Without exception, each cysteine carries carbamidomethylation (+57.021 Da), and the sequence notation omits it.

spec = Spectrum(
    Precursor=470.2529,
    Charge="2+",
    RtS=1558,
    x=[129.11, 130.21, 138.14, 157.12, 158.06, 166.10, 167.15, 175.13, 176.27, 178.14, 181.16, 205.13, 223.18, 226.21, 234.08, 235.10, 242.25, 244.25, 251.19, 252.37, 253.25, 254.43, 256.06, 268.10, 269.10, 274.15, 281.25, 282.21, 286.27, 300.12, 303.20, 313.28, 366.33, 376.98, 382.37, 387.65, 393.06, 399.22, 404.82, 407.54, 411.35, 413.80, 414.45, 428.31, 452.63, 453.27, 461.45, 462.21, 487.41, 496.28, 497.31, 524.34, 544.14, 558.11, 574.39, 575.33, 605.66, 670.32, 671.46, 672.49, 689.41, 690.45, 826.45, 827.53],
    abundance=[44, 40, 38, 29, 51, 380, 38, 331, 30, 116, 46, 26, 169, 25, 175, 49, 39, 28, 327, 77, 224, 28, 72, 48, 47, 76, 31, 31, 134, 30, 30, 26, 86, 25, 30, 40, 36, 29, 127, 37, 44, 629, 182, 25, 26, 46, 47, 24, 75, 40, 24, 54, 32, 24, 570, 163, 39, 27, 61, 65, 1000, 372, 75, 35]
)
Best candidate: IHDSALQR [near certain]
Molecular formula: C39H66N14O13
Theoretical neutral mass: 938.4934 Da
Precursor error: -2.3 ppm
Intensity explained: 63%
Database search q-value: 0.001
Order taken from the database: none
Peak labels: 157.12 y1-H2O, 175.13 y1, 223.18 a2, 251.19 b2, 286.27 y2-NH3, 303.20 y2, 366.33 b3, 404.82 y7-H2O++, 413.80 y7++, 453.27 b4, 487.41 y4, 496.28 a5, 524.34 b5, 574.39 y5, 575.33 y5 iso1, 671.46 y6-H2O, 689.41 y6, 690.45 y6 iso1, 826.45 y7, 827.53 y7 iso1

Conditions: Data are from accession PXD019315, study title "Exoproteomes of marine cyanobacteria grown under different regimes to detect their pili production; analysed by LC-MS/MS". Species of origin: Synechococcus sp. The study asks whether a type IV pilus helps marine picocyanobacteria stay suspended in the water column. Exoproteomes and cellular proteomes of wild-type Synechococcus sp. WH7803 were compared with a pili deletion mutant grown in ASW medium under optimal conditions. Sample conditions: strain: WH7803; genotype: wild type; medium: ASW medium. Proteolysis: trypsin. Run on Orbitrap Fusion, fragmented with HCD. Expect fragment mass errors of up to 0.5 m/z.